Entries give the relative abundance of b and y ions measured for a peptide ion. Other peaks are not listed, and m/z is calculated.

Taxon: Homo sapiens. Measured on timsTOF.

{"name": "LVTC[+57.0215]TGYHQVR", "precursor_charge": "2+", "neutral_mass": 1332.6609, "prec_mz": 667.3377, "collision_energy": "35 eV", "data": [[274.1874, 38, "y2"], [314.2074, 18, "b3"], [402.2459, 100, "y3"], [539.3049, 43, "y4"], [575.2858, 46, "b5"], [702.3682, 24, "y5"], [759.3896, 23, "y6"], [795.3705, 31, "b7"], [860.4373, 67, "y7"], [932.4294, 41, "b8"], [1020.4680, 23, "y8"], [1060.4880, 22, "b9"], [1121.5156, 91, "y9"], [1159.5565, 36, "b10"], [1220.5841, 14, "y10"]]}

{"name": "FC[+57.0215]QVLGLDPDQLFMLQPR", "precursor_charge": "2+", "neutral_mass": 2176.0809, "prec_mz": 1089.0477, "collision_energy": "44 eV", "data": [[272.1717, 37, "y2"], [308.1064, 68, "b2"], [436.1649, 38, "b3"], [535.2333, 82, "b4"], [644.3549, 35, "y5"], [648.3174, 64, "b5"], [705.3389, 56, "b6"], [791.4233, 72, "y6"], [818.4229, 100, "b7"], [904.5073, 42, "y7"], [933.4499, 82, "b8"], [1145.5295, 36, "b10"], [1244.6456, 35, "y10"], [1359.6726, 49, "y11"], [1472.7566, 64, "y12"], [1529.7781, 86, "y13"]]}

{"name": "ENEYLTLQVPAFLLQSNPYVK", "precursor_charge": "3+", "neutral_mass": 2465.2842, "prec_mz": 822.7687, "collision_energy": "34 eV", "data": [[506.2973, 16, "y4"], [531.3031, 15, "y9++"], [604.8373, 56, "y10++"], [620.3402, 14, "y5"], [649.2828, 23, "b5"], [688.8823, 100, "y12++"], [707.3723, 22, "y6"], [738.4165, 15, "y13++"], [750.3304, 40, "b6"], [802.4457, 29, "y14++"], [835.4308, 21, "y7"], [948.5149, 21, "y8"], [991.4731, 21, "b8"], [1061.5990, 17, "y9"], [1090.5415, 22, "b9"], [1258.6313, 23, "b11"], [1376.7573, 10, "y12"], [1405.6998, 31, "b12"]]}

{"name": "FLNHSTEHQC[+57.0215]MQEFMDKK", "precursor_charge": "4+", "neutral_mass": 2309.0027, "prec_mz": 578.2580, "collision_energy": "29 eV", "data": [[261.1412, 55, "y4++"], [261.1598, 45, "b2"], [275.2078, 100, "y2"], [300.1505, 60, "b5++"], [334.6754, 56, "y5++"], [375.2027, 16, "b3"], [390.2347, 29, "y3"], [399.1967, 42, "y6++"], [483.7250, 71, "b8++"], [512.2616, 25, "b4"], [521.2752, 62, "y4"], [547.7543, 65, "b9++"], [608.7616, 28, "y9++"], [627.7697, 73, "b10++"], [668.3436, 45, "y5"], [672.7909, 87, "y10++"], [693.2899, 48, "b11++"], [757.3192, 39, "b12++"], [797.3862, 40, "y6"], [821.8405, 35, "b13++"], [829.3839, 23, "b7"], [925.4448, 24, "y7"], [966.4428, 20, "b8"], [1094.5013, 36, "b9"], [1216.5159, 49, "y9"]]}